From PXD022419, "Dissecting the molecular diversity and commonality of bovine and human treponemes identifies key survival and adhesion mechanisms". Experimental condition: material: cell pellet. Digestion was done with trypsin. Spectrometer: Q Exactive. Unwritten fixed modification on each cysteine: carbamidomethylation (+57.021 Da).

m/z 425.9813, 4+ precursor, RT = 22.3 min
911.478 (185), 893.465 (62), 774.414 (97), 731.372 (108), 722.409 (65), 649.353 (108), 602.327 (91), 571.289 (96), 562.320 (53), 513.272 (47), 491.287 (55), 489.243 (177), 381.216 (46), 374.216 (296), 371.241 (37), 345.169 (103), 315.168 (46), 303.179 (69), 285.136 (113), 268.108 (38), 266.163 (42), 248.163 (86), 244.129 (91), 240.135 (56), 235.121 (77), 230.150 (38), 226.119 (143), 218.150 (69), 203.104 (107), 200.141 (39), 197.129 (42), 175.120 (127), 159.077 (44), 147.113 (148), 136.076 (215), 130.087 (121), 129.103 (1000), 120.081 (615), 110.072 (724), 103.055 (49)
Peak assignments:
- 147.113: y1
- 248.163: y2
- 491.287: y4
- 562.320: y5
- 649.353: y6
- 235.121: b2
- 129.103: y1-H2O
- 130.087: y1-NH3
- 230.150: y2-H2O
- 345.169: b3-H2O
- 315.168: int ADK
- 110.072: imm. H
- 136.076: imm. Y
Candidates:
* HPQKYEGVISADKTK	0.90
Modified residues: none
Elemental formula: C75H121N21O24
Mass error: +4.0 ppm
Neutral mass: 1699.896 Da
Order not shown by the fragments: H1-P2, Q3-I9, D12-K13
Apparently also in the isolation window: FHKEETAKELDAQR, 4+, precursor 426.22. Ions: y1 175.120, b2 285.136, y2 303.179, y3 374.216, y4 489.243, y5 602.327, y6 731.372